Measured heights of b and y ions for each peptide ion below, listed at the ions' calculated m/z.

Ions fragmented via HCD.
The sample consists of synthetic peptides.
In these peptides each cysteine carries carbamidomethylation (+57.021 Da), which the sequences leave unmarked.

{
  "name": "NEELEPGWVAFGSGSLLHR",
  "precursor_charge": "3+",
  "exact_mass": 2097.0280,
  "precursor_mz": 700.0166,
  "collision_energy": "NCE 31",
  "data": [[175.119,1600,"y1"],[244.093,6601,"b2"],[312.178,1600,"y2"],[373.135,5698,"b3"],[385.219,300,"y7^2"],[413.730,400,"y8^2"],[425.262,800,"y3"],[486.219,1400,"b4"],[487.264,800,"y9^2"],[522.783,900,"y10^2"],[538.346,500,"y4"],[572.317,500,"y11^2"],[615.262,1100,"b5"],[625.378,500,"y5"],[665.357,500,"y12^2"],[682.399,1700,"y6"],[693.867,600,"y13^2"],[712.315,300,"b6"],[742.394,9999,"y14^2"],[806.915,800,"y15^2"],[826.453,7099,"y8"],[863.457,400,"y16^2"],[927.979,300,"y17^2"],[955.416,900,"b8"],[973.521,5698,"y9"],[1044.558,6601,"y10"],[1054.484,200,"b9"],[1125.521,200,"b10"],[1143.627,2400,"y11"],[1329.706,200,"y12"],[1386.728,200,"y13"],[1483.781,500,"y14"]]
}

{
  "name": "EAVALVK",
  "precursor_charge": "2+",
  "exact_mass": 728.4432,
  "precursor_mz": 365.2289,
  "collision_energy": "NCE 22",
  "data": [[147.113,1999,"y1"],[201.087,400,"b2"],[246.181,4299,"y2"],[265.189,2500,"y5^2"],[300.708,200,"y6^2"],[359.265,4799,"y3"],[430.302,9999,"y4"],[529.371,3501,"y5"],[600.408,400,"y6"]]
}

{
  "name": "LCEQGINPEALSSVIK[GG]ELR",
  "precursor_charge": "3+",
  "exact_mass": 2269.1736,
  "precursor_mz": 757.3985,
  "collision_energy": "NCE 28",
  "data": [[175.119,2199,"y1"],[274.122,8798,"b2"],[288.203,2400,"y2"],[386.737,1200,"y5^2"],[403.165,3300,"b3"],[417.246,2900,"y3"],[479.788,1000,"y7^2"],[523.304,1400,"y8^2"],[531.223,1899,"b4"],[579.846,1600,"y9^2"],[659.383,4099,"y4"],[701.329,5000,"b6"],[728.412,7900,"y12^2"],[772.468,6601,"y5"],[785.433,4299,"y13^2"],[815.372,5097,"b7"],[870.486,5000,"y15^2"],[934.515,4099,"y16^2"],[958.568,6298,"y7"],[999.037,8100,"y17^2"],[1045.600,9999,"y8"],[1112.504,3000,"b10"],[1158.684,3501,"y9"],[1229.721,2500,"y10"],[1455.817,3401,"y12"]]
}

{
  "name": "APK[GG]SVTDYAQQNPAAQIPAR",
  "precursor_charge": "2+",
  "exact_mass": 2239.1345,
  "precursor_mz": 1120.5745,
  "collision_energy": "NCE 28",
  "data": [[169.097,300,"b2"],[175.119,900,"y1"],[246.156,300,"y2"],[343.209,9999,"y3"],[411.235,5297,"b3"],[456.293,2700,"y4"],[498.267,1300,"b4"],[584.352,1899,"y5"],[597.336,2800,"b5"],[655.389,1800,"y6"],[698.383,1600,"b6"],[726.426,500,"y7"],[813.410,2300,"b7"],[823.478,7099,"y8"],[937.521,3701,"y9"],[976.473,2500,"b8"],[1036.530,1300,"y18^2"],[1047.510,2199,"b9"],[1065.580,2800,"y10"],[1085.056,2400,"y19^2"],[1175.569,1500,"b10"],[1193.639,3200,"y11"],[1264.676,3601,"y12"],[1303.628,1500,"b11"],[1417.671,1999,"b12"],[1427.739,2500,"y13"],[1514.723,100,"b13"],[1542.766,1700,"y14"],[1585.760,500,"b14"],[1643.814,2800,"y15"],[1656.798,500,"b15"],[1742.882,600,"y16"],[1784.856,400,"b16"],[1829.914,1300,"y17"],[1897.940,900,"b17"]]
}

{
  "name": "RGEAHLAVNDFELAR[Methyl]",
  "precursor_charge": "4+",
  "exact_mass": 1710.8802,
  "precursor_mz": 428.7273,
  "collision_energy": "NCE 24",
  "data": [[187.132,200,"y3^2"],[189.135,400,"y1"],[260.172,1100,"y2"],[276.138,200,"b5^2"],[325.187,200,"y5^2"],[332.680,500,"b6^2"],[368.198,1899,"b7^2"],[373.256,2600,"y3"],[417.733,1200,"b8^2"],[457.246,9999,"y12^3"],[474.754,1600,"b9^2"],[489.256,100,"y8^2"],[502.298,3100,"y4"],[532.268,8398,"b10^2"],[551.268,400,"b5"],[605.802,300,"b11^2"],[649.367,100,"y5"],[664.353,300,"b6"],[670.323,500,"b12^2"],[685.365,2600,"y12^2"],[735.390,200,"b7"],[834.458,100,"b8"]]
}

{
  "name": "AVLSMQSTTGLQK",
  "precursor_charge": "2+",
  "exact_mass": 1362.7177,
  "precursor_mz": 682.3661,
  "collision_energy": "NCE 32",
  "data": [[147.113,1200,"y1"],[171.113,8598,"b2"],[275.171,1300,"y2"],[284.197,2099,"b3"],[371.229,1700,"b4"],[388.255,700,"y3"],[431.735,300,"y8^2"],[445.277,2600,"y4"],[497.255,500,"y9^2"],[502.269,300,"b5"],[540.771,100,"y10^2"],[546.325,2199,"y5"],[597.313,300,"y11^2"],[630.328,300,"b6"],[647.372,2500,"y6"],[717.360,200,"b7"],[734.404,7499,"y7"],[862.463,5400,"y8"],[919.455,100,"b9"],[976.477,400,"b10"],[993.503,4899,"y9"],[1080.535,9999,"y10"],[1193.620,3899,"y11"]]
}